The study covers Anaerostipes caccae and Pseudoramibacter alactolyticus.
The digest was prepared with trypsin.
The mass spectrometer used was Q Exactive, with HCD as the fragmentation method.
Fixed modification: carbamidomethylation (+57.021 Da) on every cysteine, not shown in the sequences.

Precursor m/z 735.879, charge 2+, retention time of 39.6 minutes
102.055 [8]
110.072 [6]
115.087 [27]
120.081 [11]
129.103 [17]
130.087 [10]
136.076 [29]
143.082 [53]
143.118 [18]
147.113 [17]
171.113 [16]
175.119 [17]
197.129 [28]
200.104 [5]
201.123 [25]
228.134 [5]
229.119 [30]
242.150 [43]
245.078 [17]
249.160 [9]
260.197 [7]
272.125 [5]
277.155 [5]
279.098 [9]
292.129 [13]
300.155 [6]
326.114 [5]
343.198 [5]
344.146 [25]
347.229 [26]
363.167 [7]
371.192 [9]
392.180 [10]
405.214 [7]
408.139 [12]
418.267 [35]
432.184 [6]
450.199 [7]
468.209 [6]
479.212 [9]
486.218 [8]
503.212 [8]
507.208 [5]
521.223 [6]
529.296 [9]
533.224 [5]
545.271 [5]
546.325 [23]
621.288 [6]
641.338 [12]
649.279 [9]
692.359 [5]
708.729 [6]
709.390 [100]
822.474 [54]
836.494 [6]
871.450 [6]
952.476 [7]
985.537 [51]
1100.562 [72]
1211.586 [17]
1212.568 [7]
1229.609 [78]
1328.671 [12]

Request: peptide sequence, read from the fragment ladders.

The neutral mass of the precursor (m/z 735.879, 2+) is 1469.743 Da.

y fragments, read from the C-terminus, starting with one water and one proton (19.018):
y1 147.113: +128.095 = K
y2 260.197: +113.084 = L/I
y3 347.229: +87.032 = S
y4 418.267: +71.038 = A
y5 546.325: +128.058 = Q
y6 709.390: +163.065 = Y
y7 822.474: +113.084 = L/I
y8 985.537: +163.063 = Y
y9 1100.562: +115.025 = D
y10 1229.609: +129.047 = E
y11 1328.671: +99.062 = V
How far from the last y ion to MH+? 142.08 = perhaps A + A

Series: b; read from: N-terminus; start: a proton (1.007):
b2 143.082: +142.075 = perhaps A + A
b3 242.150: +99.068 = V
b4 371.192: +129.042 = E
b5 486.218: +115.026 = D
b6 649.279: +163.061 = Y

From these steps alone: [142.075 Da]VEDYLYQASLK. Each L may be isoleucine.

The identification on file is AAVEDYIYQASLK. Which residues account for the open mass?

Gap 142.075 -> AA (142.074)
Peptide mass: 1469.740 Da (calculated).

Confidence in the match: near certain, 99%
Labelled peaks: imm. E at 102.055; a2 at 115.087; y1-H2O at 129.103; y1-NH3 at 130.087; imm. Y at 136.076; b2 at 143.082; int(AV-CO) at 143.118; y1 at 147.113; int(AV) at 171.113; int(QA) at 200.104; int(SL) at 201.123; int(VE) at 229.119; b3 at 242.150; int(ED) at 245.078; int(YI-CO) at 249.160; y2 at 260.197; int(YI) at 277.155; int(DY) at 279.098; int(YQ) at 292.129; int(AVE) at 300.155; a4 at 343.198; int(VED) at 344.146; y3 at 347.229; int(YQA) at 363.167; b4 at 371.192; int(DYI) at 392.180; int(IYQ) at 405.214; int(EDY) at 408.139; y4 at 418.267; int(YQAS) at 450.199; b5-H2O at 468.209; b5 at 486.218; int(VEDY) at 507.208; int(EDYI) at 521.223; y5-NH3 at 529.296; y5 at 546.325; a6 at 621.288; b6 at 649.279; y6-NH3 at 692.359; y6 at 709.390; y7 at 822.474; y8 at 985.537; y9 at 1100.562; y10-H2O at 1211.586; y10-NH3 at 1212.568; y10 at 1229.609; y11 at 1328.671